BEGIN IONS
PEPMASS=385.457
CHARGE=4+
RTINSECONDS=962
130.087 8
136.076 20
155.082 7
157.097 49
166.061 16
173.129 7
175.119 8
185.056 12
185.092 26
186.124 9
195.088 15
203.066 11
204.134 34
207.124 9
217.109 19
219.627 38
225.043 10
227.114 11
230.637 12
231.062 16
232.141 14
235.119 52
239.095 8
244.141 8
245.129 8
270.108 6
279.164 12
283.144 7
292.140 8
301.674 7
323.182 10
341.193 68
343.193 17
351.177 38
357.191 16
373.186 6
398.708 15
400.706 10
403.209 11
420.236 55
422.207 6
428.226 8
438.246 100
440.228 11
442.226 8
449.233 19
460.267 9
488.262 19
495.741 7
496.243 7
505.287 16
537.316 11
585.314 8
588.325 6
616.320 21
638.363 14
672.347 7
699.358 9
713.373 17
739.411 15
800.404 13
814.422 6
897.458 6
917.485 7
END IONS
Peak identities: 130.087 y1-NH3, 157.097 a2, 185.092 b2, 186.124 y2-H2O, 204.134 y2, 219.627 y4(2+), 292.140 PHG internal, 323.182 y3-H2O, 341.193 y3, 373.186 PFQ internal, 400.706 b7(2+), 420.236 y4-H2O, 428.226 b4, 438.246 y4, 442.226 b8-H2O(2+), 488.262 SRPF internal, 537.316 y5, 585.314 PSRPF internal, 638.363 y6, 672.347 b6, 713.373 PSRPFQ internal, 739.411 y7, 800.404 b7
Proposed peptide: SPSRPFQTTVPHGK (0.99)
Mods: none
Monoisotopic mass: 1537.8001 Da
Matched intensity: 51%
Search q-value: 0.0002
Source protein: Syntaxin-binding protein 5-like (Stxbp5l, Q5DQR4)
Protein positions: 280-293

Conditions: The sample was obtained from Mus musculus. Recorded for this sample: genotype: PSD95-GFP knock-in, Cre in vGAT inhibitory neurons; neuron type: inhibitory; extract: GFP nanobody pull-down of PSD95 complexes. The sample was digested using trypsin. Instrument: LTQ (fragmentation by HCD).